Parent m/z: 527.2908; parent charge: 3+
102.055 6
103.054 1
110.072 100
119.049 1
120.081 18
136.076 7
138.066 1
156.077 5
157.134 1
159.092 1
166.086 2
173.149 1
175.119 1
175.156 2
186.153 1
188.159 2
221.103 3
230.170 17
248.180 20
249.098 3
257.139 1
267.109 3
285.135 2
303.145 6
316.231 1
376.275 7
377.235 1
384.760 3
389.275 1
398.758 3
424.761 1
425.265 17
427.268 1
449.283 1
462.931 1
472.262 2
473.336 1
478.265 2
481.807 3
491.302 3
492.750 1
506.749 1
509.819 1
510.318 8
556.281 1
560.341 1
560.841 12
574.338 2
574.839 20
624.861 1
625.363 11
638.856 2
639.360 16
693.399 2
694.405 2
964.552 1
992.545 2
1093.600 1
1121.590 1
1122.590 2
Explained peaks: 102.055 imm(E), 110.072 imm(H), 120.081 imm(F), 166.086 y1, 230.170 cleaved tag, 249.098 internal-EH-H2O, 267.109 internal-EH, 285.135 y2-H2O, 303.145 y2, 377.235 b1, 425.265 b3++, 481.807 b4++, 510.318 b5++, 574.839 b6++, 639.360 b7++
Best candidate: (tmt)-FK(tmt)DLGEEHF - 0.99
Chemical formula: C68[13C]8H112N14[15N]2O20
Calculated mass: 1578.8448 Da
Mass error: +3.7 ppm
Bonds covered: 7 of 8
Protein match: Albumin (ALB, P02769)
Neutral mass: 1578.851 Da
Peptide ends: one end was not made by the enzyme

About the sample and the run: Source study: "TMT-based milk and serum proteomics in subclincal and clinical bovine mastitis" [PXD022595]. The sample was taken from Bos taurus. Experimental condition: material: serum. Peptides were produced with trypsin as the protease. Instrument of acquisition: Q Exactive.